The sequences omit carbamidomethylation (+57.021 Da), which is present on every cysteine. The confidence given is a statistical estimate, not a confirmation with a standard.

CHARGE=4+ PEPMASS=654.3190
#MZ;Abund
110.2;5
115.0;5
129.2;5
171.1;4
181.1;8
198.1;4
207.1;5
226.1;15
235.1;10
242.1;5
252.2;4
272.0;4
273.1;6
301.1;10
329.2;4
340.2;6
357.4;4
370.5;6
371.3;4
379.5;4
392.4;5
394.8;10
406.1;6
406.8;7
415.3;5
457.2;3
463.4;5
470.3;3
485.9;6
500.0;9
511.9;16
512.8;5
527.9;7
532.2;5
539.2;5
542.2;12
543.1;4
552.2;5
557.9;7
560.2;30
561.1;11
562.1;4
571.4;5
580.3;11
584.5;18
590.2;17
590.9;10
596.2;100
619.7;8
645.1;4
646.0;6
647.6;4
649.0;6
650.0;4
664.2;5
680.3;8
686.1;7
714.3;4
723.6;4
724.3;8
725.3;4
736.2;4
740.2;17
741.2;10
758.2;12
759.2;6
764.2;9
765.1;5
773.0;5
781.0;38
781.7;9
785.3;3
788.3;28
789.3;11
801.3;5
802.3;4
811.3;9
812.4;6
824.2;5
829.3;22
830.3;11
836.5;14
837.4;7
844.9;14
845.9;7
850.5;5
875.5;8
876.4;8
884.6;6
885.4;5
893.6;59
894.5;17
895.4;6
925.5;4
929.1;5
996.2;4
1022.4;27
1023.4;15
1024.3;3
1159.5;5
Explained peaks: 272.0 is y2, 273.1 is a2, 301.1 is b2, 394.8 is y7++, 457.2 is y4, 511.9 is y9++, 542.2 is b5-H2O, 543.1 is b5-H2O iso1, 560.2 is b5, 561.1 is b5 iso1, 580.3 is y10++, 596.2 is y16+++, 680.3 is y12++, 724.3 is y13++, 740.2 is b7-H2O, 741.2 is b7-H2O iso1, 758.2 is b7, 759.2 is b7 iso1, 781.0 is y14++, 781.7 is b22+++, 788.3 is y7, 789.3 is y7 iso1, 811.3 is b8-H2O, 812.4 is b8-H2O iso1, 829.3 is b8, 830.3 is b8 iso1, 836.5 is b16-H2O++ or y15-NH3++, 844.9 is y15++, 893.6 is y16++, 925.5 is y8, 929.1 is y17++, 1022.4 is y9, 1023.4 is y9 iso1, 1159.5 is y10
Sequences that fit:
1. HYSTAPTAPQNSSIHPHPYAANPR (confidence 0.99)
Modified residues: none
Elemental formula: C115H168N36O35
Protein match: AT03418p (Mlf-RC, D3DN03)
Protein positions: 257-280
Observed mass: 2613.247 Da
Order not shown by the fragments: H1-Y2, S3-A5, P6-T7, S13-I14, P18-A20, A21-N22, P23-R24

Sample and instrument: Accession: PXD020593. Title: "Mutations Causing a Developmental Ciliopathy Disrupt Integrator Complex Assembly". The study covers Drosophila melanogaster and Homo sapiens. Protein cleavage by trypsin. Source instrument: Orbitrap Fusion. Expect fragment mass errors of up to 0.5 m/z.